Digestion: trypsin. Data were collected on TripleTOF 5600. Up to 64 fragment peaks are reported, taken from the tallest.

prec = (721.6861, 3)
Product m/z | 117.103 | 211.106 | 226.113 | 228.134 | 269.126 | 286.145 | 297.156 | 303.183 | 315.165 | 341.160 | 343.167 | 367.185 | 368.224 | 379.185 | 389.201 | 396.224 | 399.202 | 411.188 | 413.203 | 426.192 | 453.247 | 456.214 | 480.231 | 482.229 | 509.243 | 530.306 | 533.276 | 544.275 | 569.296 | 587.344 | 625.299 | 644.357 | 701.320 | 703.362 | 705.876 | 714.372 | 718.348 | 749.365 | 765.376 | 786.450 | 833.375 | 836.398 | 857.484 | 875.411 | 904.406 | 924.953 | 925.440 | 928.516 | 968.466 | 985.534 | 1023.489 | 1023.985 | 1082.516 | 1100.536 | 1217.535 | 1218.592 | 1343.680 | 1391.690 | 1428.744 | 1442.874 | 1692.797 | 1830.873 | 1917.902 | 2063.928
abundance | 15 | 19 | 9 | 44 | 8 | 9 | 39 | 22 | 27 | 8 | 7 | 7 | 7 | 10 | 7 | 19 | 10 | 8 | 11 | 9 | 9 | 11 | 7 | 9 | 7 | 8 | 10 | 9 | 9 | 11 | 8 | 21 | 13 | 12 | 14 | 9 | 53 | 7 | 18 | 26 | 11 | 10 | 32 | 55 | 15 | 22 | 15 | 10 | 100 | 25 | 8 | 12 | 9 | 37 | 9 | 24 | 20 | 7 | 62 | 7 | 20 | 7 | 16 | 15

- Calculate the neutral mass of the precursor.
  It comes to 2162.036 Da, via (m/z − 1.00728) × 3.

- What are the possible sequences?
  * VQSVGYGESRPVADNATEAGR: 99%

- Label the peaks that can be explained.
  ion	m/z
y3	303.183
y5	533.276
y7	718.348
y8	833.375
y9	904.406
y11	1100.536
y13	1343.680
y15^2	765.376
y16	1692.797
y17^2	875.411
y18^2	924.953
y19^2	968.466
b2	228.134
b3	315.165
y7-NH3	701.320
y11-H2O	1082.516
y18-H2O	1830.873
y19-H2O	1917.902
y20-H2O^2	1023.489
y20-NH3^2	1023.985
b2-NH3	211.106
b3-H2O	297.156
b4-H2O	396.224
b5-H2O	453.247

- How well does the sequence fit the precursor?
  The computed m/z is 721.6857; the error is therefore +0.6 ppm.

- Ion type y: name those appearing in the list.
  y3, y5, y7, y8, y9, y11, y13, y15, y16, y17, y18 and y19.